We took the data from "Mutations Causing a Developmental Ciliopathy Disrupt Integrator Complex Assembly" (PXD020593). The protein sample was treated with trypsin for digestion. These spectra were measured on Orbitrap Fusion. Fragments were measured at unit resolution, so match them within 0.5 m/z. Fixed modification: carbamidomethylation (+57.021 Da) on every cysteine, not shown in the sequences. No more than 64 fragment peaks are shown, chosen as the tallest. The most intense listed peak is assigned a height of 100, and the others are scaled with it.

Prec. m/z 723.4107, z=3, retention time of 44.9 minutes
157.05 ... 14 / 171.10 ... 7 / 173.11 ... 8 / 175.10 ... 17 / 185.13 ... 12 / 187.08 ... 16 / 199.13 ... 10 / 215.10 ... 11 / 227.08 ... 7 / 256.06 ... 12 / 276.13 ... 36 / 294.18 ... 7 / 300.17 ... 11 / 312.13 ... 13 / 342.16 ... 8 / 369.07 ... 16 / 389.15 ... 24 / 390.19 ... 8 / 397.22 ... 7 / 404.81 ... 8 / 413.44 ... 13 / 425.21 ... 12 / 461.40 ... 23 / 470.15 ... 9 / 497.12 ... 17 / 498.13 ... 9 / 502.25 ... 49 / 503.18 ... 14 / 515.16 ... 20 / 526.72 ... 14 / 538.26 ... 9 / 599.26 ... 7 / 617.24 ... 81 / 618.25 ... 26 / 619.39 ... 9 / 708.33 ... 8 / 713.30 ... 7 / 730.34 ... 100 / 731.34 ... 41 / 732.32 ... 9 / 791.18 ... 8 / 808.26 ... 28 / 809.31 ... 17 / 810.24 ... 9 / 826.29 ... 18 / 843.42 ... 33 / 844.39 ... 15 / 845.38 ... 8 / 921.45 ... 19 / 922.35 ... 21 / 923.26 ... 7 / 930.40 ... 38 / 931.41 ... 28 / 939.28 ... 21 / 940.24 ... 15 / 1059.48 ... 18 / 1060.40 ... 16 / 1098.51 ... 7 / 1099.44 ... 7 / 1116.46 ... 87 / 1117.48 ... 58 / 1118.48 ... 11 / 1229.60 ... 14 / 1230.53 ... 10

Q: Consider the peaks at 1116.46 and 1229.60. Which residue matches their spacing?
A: Spacing 113.14 -> leucine or isoleucine (L/I), residue mass 113.08.

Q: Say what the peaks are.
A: 175.10 (y1), 276.13 (y2), 389.15 (y3), 502.25 (y4), 617.24 (y5), 730.34 (y6), 843.42 (y7), 930.40 (y8), 1059.48 (y9), 1116.46 (y10), 1229.60 (y11), 185.13 (b2), 515.16 (b5), 826.29 (b8), 939.28 (b9), 526.72 (b10^2), 599.26 (y5-H2O), 1098.51 (y10-H2O), 497.12 (b5-H2O), 708.33 (b7-NH3), 808.26 (b8-H2O), 921.45 (b9-H2O), 922.35 (b9-NH3), 157.05 (a2 or y1-H2O), 390.19 (y3+i), 503.18 (y4+i), 618.25 (y5+i), 731.34 (y6+i), 844.39 (y7+i), 923.26 (b9-NH3+i), 931.41 (y8+i), 940.24 (b9+i), 1117.48 (y10+i), 1230.53 (y11+i)

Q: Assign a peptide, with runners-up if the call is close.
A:
1) LADNTPITILGESLLDLLTR [0.99]